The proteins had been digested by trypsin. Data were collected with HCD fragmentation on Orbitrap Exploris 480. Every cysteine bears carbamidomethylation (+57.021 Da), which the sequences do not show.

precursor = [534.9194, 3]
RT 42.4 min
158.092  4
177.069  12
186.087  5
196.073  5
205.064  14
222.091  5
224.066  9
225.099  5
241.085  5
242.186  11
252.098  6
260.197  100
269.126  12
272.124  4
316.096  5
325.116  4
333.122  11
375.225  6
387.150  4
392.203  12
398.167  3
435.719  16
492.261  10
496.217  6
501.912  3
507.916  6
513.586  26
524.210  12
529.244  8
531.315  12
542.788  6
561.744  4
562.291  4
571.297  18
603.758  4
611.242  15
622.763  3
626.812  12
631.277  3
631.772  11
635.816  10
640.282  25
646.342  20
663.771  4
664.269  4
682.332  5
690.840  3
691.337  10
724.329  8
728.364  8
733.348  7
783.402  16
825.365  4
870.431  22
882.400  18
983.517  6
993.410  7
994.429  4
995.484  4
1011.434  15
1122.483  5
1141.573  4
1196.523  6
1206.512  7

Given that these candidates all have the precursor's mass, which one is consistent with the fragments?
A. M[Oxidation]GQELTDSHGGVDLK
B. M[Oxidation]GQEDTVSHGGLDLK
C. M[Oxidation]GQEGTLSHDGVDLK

The answer is C, M[Oxidation]GQEGTLSHDGVDLK. Matches among the b and y ions: 9 for A, 8 for B and 17 for C.

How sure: 0.99
Matched peaks: 158.09 -> int. GQ-CO, 177.07 -> a2, 186.09 -> int. GQ, 205.06 -> b2, 225.10 -> int. SH, 242.19 -> y2-H2O, 260.20 -> y2, 269.13 -> b3-CH4SO, 272.12 -> int. DGV, 316.10 -> b3-NH3, 333.12 -> b3, 375.23 -> y3, 387.15 -> int. DGVD, 392.20 -> y7²⁺, 398.17 -> b4-CH4SO, 435.72 -> y8²⁺, 492.26 -> y9²⁺, 513.59 -> p-CH4SO³⁺, 529.24 -> p-NH3³⁺, 531.32 -> y5, 542.79 -> y10²⁺, 562.29 -> y11-H2O²⁺, 571.30 -> y11²⁺, 626.81 -> y12-H2O²⁺, 635.82 -> y12²⁺, 646.34 -> y6, 663.77 -> b13-NH3²⁺, 664.27 -> b13-NH3²⁺ isotope, 690.84 -> y13-H2O²⁺, 691.34 -> y13-NH3²⁺, 728.36 -> y14²⁺, 783.40 -> y7, 870.43 -> y8, 983.52 -> y9, 1141.57 -> y11